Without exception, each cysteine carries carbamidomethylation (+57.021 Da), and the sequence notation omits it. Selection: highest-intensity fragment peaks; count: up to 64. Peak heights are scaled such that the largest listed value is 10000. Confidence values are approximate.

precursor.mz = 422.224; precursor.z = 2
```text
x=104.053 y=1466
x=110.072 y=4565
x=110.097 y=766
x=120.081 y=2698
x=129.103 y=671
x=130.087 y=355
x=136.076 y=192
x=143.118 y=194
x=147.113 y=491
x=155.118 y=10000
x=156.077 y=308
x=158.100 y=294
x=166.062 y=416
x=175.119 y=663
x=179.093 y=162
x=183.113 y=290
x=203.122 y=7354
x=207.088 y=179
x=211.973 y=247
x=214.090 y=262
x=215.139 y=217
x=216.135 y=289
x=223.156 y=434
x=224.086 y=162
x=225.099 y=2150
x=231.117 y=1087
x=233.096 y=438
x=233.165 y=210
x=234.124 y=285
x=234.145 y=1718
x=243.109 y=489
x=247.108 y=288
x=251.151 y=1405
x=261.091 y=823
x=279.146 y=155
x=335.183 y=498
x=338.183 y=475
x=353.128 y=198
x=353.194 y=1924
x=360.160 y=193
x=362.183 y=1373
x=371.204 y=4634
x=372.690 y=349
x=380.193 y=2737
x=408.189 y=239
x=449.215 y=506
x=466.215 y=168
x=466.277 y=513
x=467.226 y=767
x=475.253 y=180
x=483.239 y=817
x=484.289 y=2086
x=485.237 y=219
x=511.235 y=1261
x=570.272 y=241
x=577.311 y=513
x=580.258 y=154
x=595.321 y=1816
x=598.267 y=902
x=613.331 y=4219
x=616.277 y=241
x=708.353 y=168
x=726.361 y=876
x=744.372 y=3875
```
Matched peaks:
y1 +K: 147.113
y2 +S: 234.145
y3 +H: 371.204
y4 +I: 484.289
y5 +E: 613.331
y6 +M: 744.372
y6++: 372.690
b2 +VM: 231.117
b3 +E: 360.160
y1-H2O: 129.103
y1-NH3: 130.087
y2-H2O: 216.135
y3-H2O: 353.194
y4-H2O: 466.277
y5-H2O: 595.321
y6-H2O: 726.361
a2: 203.122
int(HS-H2O): 207.088
int(IH-CO): 223.156
int(HS): 225.099
int(ME-CO): 233.096
int(IH): 251.151
int(ME): 261.091
int(IHS): 338.183
int(EIH-H2O): 362.183
int(EIH): 380.193
int(EIHS): 467.226
int(MEIH): 511.235
imm. M: 104.053
imm. H: 110.072
Putative peptide: VMEIHSK - very high
Modifications: none | Molecular formula: C36H62N10O11S | Matched intensity: 68% | Bond coverage: 6 of 6 | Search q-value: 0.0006 | Protein: Histone deacetylase 4 (HDAC4, P56524) | Position in protein: 1020-1026 | Observed mass: 842.433 Da

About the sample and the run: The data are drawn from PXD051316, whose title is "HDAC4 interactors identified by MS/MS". Sample source (organism): Homo sapiens. Conditions of this sample: strain: SK-LMS-1; material: cell lysate; genotype: HDAC4-GFP expression; treatment: HDAC4-GFP pull-down (GFP-Trap beads); extract: immunoprecipitate, in-gel trypsin digest; method: nano LC-MS/MS, Top20 data-dependent acquisition. enzyme=trypsin. Peptides were fragmented with HCD.